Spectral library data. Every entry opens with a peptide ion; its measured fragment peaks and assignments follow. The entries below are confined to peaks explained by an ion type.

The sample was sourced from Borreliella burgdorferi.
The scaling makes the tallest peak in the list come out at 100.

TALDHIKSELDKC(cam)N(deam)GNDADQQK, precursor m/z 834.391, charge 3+
[
{129.102, 100} "y1-H2O"
{990.414, 95} "y9"
{875.387, 94} "y8"
{1150.444, 73} "y10"
{538.263, 59} "b5"
{1223.628, 57} "b11"
{651.347, 53} "b6"
{173.092, 53} "b2"
{813.895, 40} "b14^2"
{510.268, 39} "a5"
{145.097, 38} "a2"
{589.296, 36} "y5"
{147.113, 34} "y1"
{386.204, 33} "y3-NH3"
{258.145, 31} "y2-NH3"
{366.178, 31} "int LDH"
{926.417, 28} "y16^2+i"
{385.220, 27} "y3-H2O"
{676.367, 26} "b12^2"
{403.230, 24} "y3"
{756.381, 23} "b13^2"
{828.720, 22} "p-NH3^3"
{995.517, 21} "b9"
{623.351, 20} "a6"
{1049.972, 20} "b19^2"
{1133.421, 18} "y10-NH3"
{925.915, 18} "y16^2"
{518.258, 18} "y4"
{257.161, 18} "y2-H2O"
{110.071, 18} "immonium H"
{275.172, 17} "y2"
{1108.605, 17} "b10"
{818.362, 16} "y7"
{858.362, 16} "y8-NH3"
{973.389, 16} "y9-NH3"
{779.443, 16} "b7"
{130.086, 16} "y1-NH3"
{251.150, 15} "int HI"
{253.093, 15} "int DH"
{639.773, 13} "y11^2"
{612.319, 13} "b11^2"
{257.125, 12} "int QQ"
{1278.535, 12} "y11"
{244.130, 12} "int DK"
{223.156, 12} "int HI-CO"
{1351.726, 12} "b12"
{704.323, 12} "y6"
{1108.495, 12} "y19^2"
{982.456, 11} "y17^2"
{1205.615, 11} "b11-H2O"
{520.252, 10} "b5-H2O"
{401.205, 10} "b4"
{1041.467, 10} "b19-NH3^2"
]
Certainty: 0.99

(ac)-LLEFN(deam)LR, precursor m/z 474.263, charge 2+
[
{288.204, 100} "y2"
{661.331, 80} "y5-H2O"
{175.119, 24} "y1"
{86.097, 22} "immonium L/I"
{120.081, 9} "immonium F"
{271.177, 6} "y2-NH3"
{792.425, 6} "y6"
{158.093, 6} "y1-NH3"
{112.087, 5} "immonium R-NH3"
{679.341, 5} "y5"
{157.109, 4} "y1-H2O"
{774.416, 3} "y6-H2O"
{102.055, 2} "immonium E"
{550.300, 2} "y4"
{84.045, 2} "immonium E-H2O"
]
Certainty: 0.99

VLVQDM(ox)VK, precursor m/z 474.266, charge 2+
[
{185.165, 100} "a2"
{86.097, 86} "immonium L/I"
{735.371, 67} "y6"
{671.373, 52} "y6-CH4SO"
{213.160, 51} "b2"
{636.303, 35} "y5"
{129.102, 25} "y1-H2O"
{508.244, 21} "y4"
{84.081, 18} "immonium K-NH3"
{147.113, 15} "y1"
{572.305, 15} "y5-CH4SO"
{619.278, 14} "y5-NH3"
{848.455, 14} "y7"
{784.457, 12} "y7-CH4SO"
{444.246, 11} "y4-CH4SO"
{130.086, 8} "y1-NH3"
{490.197, 8} "int VQDM(ox)"
{393.218, 8} "y3"
{84.045, 7} "immonium Q-NH3"
{200.140, 7} "int VQ-CO"
{228.135, 6} "int VQ"
{618.293, 6} "y5-H2O"
{343.162, 5} "int VQD"
{101.071, 4} "immonium Q"
{329.219, 4} "y3-CH4SO"
{246.182, 4} "y2"
{391.129, 4} "int QDM(ox)"
]
Certainty: 0.99